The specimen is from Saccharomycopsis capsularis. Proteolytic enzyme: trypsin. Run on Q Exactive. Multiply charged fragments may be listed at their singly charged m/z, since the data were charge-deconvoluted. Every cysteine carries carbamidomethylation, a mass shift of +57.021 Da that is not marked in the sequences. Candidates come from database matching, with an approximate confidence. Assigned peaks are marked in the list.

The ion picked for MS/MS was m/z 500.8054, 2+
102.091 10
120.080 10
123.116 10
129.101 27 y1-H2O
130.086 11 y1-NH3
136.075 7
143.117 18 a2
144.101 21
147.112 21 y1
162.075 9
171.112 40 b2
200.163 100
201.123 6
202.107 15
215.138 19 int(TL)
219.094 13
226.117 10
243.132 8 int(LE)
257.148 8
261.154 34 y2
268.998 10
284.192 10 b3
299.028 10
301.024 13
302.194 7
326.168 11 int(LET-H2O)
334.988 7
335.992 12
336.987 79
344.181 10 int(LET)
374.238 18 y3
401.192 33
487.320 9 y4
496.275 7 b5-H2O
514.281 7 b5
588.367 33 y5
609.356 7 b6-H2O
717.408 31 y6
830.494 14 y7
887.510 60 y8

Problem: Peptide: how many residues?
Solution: 9 residues long.

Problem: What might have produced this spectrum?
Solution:
1. IGLETLLNK (high)

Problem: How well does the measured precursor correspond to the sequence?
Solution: The m/z calculates to 500.8055, so the error is -0.2 ppm.